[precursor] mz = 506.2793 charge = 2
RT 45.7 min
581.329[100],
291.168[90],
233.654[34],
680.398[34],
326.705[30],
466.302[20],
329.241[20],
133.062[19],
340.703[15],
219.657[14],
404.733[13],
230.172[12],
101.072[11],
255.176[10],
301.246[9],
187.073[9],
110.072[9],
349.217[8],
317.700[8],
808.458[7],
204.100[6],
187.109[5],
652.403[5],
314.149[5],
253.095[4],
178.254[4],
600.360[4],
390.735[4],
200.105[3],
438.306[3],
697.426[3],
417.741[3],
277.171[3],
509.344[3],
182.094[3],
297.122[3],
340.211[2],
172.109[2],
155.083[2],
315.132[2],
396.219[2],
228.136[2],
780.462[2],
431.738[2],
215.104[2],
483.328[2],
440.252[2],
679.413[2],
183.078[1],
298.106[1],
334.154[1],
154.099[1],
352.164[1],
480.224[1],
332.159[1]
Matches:
#1 [TMT6plex]-VHDVQAN (firm, 99%)
PTMs: a TMT 6/10/11-plex tag on the N-terminus
Formula: C40[13C]4H71N12[15N]O14
Theoretical neutral mass: 1010.5348 Da
Precursor mass error: +9.1 ppm
Bonds covered: 6 of 6
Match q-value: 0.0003
Source protein: Dihydropteroate synthase (Dhaf_0151, B8FZD6)
Position in protein: 379-385
Neutral mass: 1010.544 Da
Cleavage: one end was not made by the enzyme
Order not shown by the fragments: none
Peak annotations:
581.329[100] (b3),
291.168[90] (n/a),
233.654[34] (n/a),
680.398[34] (b4),
326.705[30] (n/a),
466.302[20] (b2),
329.241[20] (b1),
133.062[19] (y1),
340.703[15] (b4++),
219.657[14] (n/a),
404.733[13] (b5++),
230.172[12] (intact tag),
101.072[11] (imm. Q),
255.176[10] (n/a),
301.246[9] (a1),
187.073[9] (y2-NH3),
110.072[9] (imm. H),
349.217[8] (n/a),
317.700[8] (n/a),
808.458[7] (b5),
204.100[6] (y2),
187.109[5] (int. DV-CO),
652.403[5] (a4),
314.149[5] (y3-H2O),
253.095[4] (int. HD),
178.254[4] (n/a),
600.360[4] (n/a),
390.735[4] (n/a),
200.105[3] (int. QA),
438.306[3] (a2),
697.426[3] (n/a),
417.741[3] (n/a),
277.171[3] (n/a),
509.344[3] (n/a),
182.094[3] (n/a),
297.122[3] (n/a),
340.211[2] (n/a),
172.109[2] (int. QA-CO),
155.083[2] (n/a),
315.132[2] (y3-NH3),
396.219[2] (b5-NH3++),
228.136[2] (int. VQ),
780.462[2] (a5),
431.738[2] (b6-NH3++),
215.104[2] (int. DV),
483.328[2] (n/a),
440.252[2] (b6++),
679.413[2] (n/a),
183.078[1] (n/a),
298.106[1] (n/a),
334.154[1] (n/a),
154.099[1] (n/a),
352.164[1] (int. HDV),
480.224[1] (int. HDVQ),
332.159[1] (y3)

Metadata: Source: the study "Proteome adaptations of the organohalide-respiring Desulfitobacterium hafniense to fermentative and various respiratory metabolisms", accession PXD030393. The sample comes from Desulfitobacterium hafniense DCB-2. Experimental condition: strain: DCB-2; material: cells; extract: OFF-Gel peptide fraction; fraction: 04. Cleaved with trypsin. MS2 spectra: HCD, acquired on Orbitrap Fusion Lumos.